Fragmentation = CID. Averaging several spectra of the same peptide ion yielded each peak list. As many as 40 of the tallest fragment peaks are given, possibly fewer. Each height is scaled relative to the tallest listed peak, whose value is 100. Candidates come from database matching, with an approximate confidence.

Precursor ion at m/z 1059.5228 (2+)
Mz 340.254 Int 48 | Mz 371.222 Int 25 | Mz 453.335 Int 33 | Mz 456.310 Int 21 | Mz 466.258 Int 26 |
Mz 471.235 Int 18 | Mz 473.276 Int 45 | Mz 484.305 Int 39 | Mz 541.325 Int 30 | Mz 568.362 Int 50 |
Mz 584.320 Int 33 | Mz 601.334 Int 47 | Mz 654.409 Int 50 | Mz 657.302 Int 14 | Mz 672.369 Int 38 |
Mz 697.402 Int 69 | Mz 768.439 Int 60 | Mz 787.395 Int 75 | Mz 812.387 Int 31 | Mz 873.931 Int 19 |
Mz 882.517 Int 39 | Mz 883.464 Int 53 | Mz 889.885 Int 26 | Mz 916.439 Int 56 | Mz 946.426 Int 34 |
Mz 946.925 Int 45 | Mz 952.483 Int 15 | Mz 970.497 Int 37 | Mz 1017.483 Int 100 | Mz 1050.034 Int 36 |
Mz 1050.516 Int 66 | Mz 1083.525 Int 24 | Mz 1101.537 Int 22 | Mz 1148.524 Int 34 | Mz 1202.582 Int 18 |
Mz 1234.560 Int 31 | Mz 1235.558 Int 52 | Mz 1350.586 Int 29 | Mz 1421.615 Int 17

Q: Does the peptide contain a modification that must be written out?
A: The answer is no.

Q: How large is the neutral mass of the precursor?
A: 2117.031 Da, which is the difference m/z − 1.00728 multiplied by 2.

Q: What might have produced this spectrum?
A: IIILDEADSMTEDAQNALR
Assignment confidence: 0.99

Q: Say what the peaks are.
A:
- 473.276: y4
- 601.334: y5 +Q
- 672.369: y6 +A
- 787.395: y7 +D
- 916.439: y8 +E
- 1017.483: y9 +T
- 1148.524: y10 +M
- 1235.558: y11 +S
- 1350.586: y12 +D
- 1421.615: y13 +A
- 889.885: y16²⁺ +LDE
- 946.426: y17²⁺ +I
- 340.254: b3 +III
- 453.335: b4 +L
- 568.362: b5 +D
- 697.402: b6 +E
- 768.439: b7 +A
- 883.464: b8 +D
- 970.497: b9 +S
- 1101.537: b10 +M
- 1202.582: b11 +T
- 952.483: b9-H2O
- 1083.525: b10-H2O
- 471.235: int(ILDE)
- 946.925: y17²⁺ iso1

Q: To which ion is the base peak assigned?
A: m/z: 1017.483 | Ion: y9 | Description: the last 9 residues (TEDAQNALR), charge 1+